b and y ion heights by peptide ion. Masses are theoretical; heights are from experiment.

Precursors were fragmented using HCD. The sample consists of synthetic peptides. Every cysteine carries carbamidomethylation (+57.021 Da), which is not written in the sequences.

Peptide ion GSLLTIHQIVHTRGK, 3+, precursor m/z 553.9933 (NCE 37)
• 145.061 / 84 [b2]
• 147.113 / 110 [y1]
• 204.134 / 24 [y2]
• 258.145 / 216 [b3]
• 299.675 / 41 [y5++]
• 360.235 / 38 [y3]
• 461.283 / 257 [y4]
• 469.780 / 85 [y8++]
• 538.310 / 999 [y9++]
• 594.852 / 183 [y10++]
• 598.342 / 496 [y5]
• 600.348 / 32 [b11++]
• 645.375 / 486 [y11++]
• 697.410 / 542 [y6]
• 701.917 / 455 [y12++]
• 758.460 / 90 [y13++]
• 810.494 / 631 [y7]
• 850.478 / 43 [b8]
• 938.553 / 714 [y8]
• 1075.612 / 261 [y9]

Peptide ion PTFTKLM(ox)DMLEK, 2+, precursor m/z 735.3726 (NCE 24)
• 147.113 / 689 [y1]
• 199.108 / 295 [b2]
• 276.155 / 208 [y2]
• 389.239 / 269 [y3]
• 447.224 / 209 [b4]
• 520.280 / 590 [y4]
• 635.307 / 242 [y5]
• 636.322 / 999 [y10++]
• 686.846 / 479 [y11++]
• 688.403 / 241 [b6]
• 782.342 / 195 [y6]
• 895.426 / 885 [y7]
• 950.465 / 650 [b8]
• 1124.569 / 218 [y9]
• 1194.590 / 243 [b10]
• 1323.632 / 293 [b11]

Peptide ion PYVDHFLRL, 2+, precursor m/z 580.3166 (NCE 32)
• 132.102 / 26 [y1]
• 261.123 / 816 [b2]
• 288.203 / 94 [y2]
• 343.211 / 146 [y5++]
• 360.192 / 114 [b3]
• 400.724 / 155 [y6++]
• 401.287 / 109 [y3]
• 450.259 / 203 [y7++]
• 475.219 / 161 [b4]
• 514.769 / 100 [b8++]
• 531.790 / 421 [y8++]
• 548.355 / 291 [y4]
• 612.278 / 59 [b5]
• 685.414 / 999 [y5]
• 759.346 / 36 [b6]
• 800.441 / 840 [y6]
• 872.430 / 21 [b7]
• 899.510 / 948 [y7]
• 1062.573 / 505 [y8]

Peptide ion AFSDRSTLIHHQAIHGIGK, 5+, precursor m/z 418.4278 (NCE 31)
• 147.113 / 368 [y1]
• 204.134 / 925 [y2]
• 219.113 / 303 [b2]
• 256.153 / 543 [y5++]
• 317.218 / 211 [y3]
• 320.851 / 229 [y9+++]
• 366.537 / 437 [y10+++]
• 374.240 / 999 [y4]
• 404.232 / 148 [y11+++]
• 412.243 / 38 [y8++]
• 480.772 / 948 [y9++]
• 511.299 / 615 [y5]
• 549.302 / 547 [y10++]
• 556.653 / 47 [y15+++]
• 594.996 / 60 [y16+++]
• 605.844 / 116 [y11++]
• 624.006 / 278 [y17+++]
• 633.323 / 70 [b11++]
• 695.420 / 240 [y7]
• 697.352 / 423 [b12++]
• 823.478 / 249 [y8]
• 960.537 / 137 [y9]

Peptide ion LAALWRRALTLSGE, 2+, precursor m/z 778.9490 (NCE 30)
• 148.060 / 987 [y1]
• 185.128 / 704 [b2]
• 205.082 / 443 [y2]
• 256.166 / 902 [b3]
• 292.114 / 999 [y3]
• 369.250 / 233 [b4]
• 405.198 / 360 [y4]
• 434.269 / 257 [b7++]
• 469.788 / 197 [b8++]
• 501.788 / 99 [y9++]
• 506.246 / 308 [y5]
• 526.330 / 290 [b9++]
• 555.329 / 123 [b5]
• 576.854 / 319 [b10++]
• 594.828 / 200 [y10++]
• 633.396 / 418 [b11++]
• 651.370 / 243 [y11++]
• 676.912 / 313 [b12++]
• 686.888 / 172 [y12++]
• 690.367 / 144 [y7]
• 705.422 / 639 [b13++]
• 711.430 / 213 [b6]
• 722.407 / 129 [y13++]
• 846.468 / 376 [y8]
• 867.531 / 179 [b7]

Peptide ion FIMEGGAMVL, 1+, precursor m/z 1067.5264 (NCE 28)
• 261.160 / 186 [b2]
• 392.200 / 143 [b3]
• 521.243 / 163 [b4]
• 547.291 / 81 [y6]
• 578.264 / 79 [b5]
• 635.286 / 189 [b6]
• 706.323 / 999 [b7]
• 807.374 / 104 [y8]
• 837.363 / 593 [b8]
• 936.432 / 365 [b9]

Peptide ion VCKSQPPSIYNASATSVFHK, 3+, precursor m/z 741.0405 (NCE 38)
• 147.113 / 379 [y1]
• 260.106 / 569 [b2]
• 284.172 / 999 [y2]
• 350.676 / 61 [b6++]
• 388.201 / 79 [b3]
• 399.202 / 57 [b7++]
• 431.240 / 660 [y3]
• 442.718 / 64 [b8++]
• 475.233 / 170 [b4]
• 499.260 / 52 [b9++]
• 530.309 / 273 [y4]
• 603.292 / 503 [b5]
• 617.341 / 334 [y5]
• 700.345 / 93 [b6]
• 718.388 / 404 [y6]
• 789.425 / 414 [y7]
• 809.915 / 234 [y15++]
• 876.457 / 688 [y8]
• 884.429 / 247 [b8]
• 947.495 / 332 [y9]
• 997.514 / 173 [b9]
• 1061.523 / 404 [y19++]
• 1061.537 / 404 [y10]
• 1224.601 / 244 [y11]

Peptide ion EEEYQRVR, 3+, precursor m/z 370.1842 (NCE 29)
• 175.119 / 235 [y1]
• 215.648 / 115 [y3++]
• 259.092 / 21 [b2]
• 274.187 / 112 [y2]
• 279.677 / 348 [y4++]
• 361.209 / 985 [y5++]
• 425.730 / 999 [y6++]
• 430.288 / 18 [y3]
• 490.251 / 217 [y7++]
• 558.347 / 17 [y4]